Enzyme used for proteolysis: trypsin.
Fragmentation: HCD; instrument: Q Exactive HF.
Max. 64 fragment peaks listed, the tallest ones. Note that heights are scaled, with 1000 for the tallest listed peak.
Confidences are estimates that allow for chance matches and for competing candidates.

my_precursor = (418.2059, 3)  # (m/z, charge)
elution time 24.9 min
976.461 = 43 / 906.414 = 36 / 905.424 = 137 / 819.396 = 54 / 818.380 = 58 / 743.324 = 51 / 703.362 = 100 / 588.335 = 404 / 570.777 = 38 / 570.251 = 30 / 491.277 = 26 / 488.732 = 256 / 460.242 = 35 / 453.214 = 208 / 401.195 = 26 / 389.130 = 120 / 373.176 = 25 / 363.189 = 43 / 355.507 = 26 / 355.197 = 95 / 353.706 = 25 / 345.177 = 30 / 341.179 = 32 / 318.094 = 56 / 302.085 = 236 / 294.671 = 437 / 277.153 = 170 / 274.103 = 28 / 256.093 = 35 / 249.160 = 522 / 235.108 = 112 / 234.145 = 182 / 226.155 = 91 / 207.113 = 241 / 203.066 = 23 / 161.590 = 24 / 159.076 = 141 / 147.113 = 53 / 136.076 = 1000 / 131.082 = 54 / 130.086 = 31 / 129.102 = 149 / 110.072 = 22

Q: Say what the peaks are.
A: [(147.113, "y1+"), (234.145, "y2+"), (363.189, "y3+"), (491.277, "y4+"), (588.335, "y5+"), (294.671, "y5++"), (703.362, "y6+"), (905.424, "y8+"), (453.214, "y8++"), (976.461, "y9+"), (488.732, "y9++"), (277.153, "b2+"), (129.102, "y1-H2O+"), (130.086, "y1-NH3+"), (345.177, "y3-H2O+"), (249.160, "a2+"), (131.082, "int. AS-CO"), (159.076, "int. AS"), (203.066, "int. SD"), (207.113, "int. YA-CO"), (226.155, "int. PK"), (235.108, "int. YA"), (256.093, "int. ASD-H2O"), (274.103, "int. ASD"), (318.094, "int. SDD"), (341.179, "int. DPK"), (355.197, "int. PKE"), (389.130, "int. ASDD"), (136.076, "imm Y")]

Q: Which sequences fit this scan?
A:
* LYASDDPKESK (firm)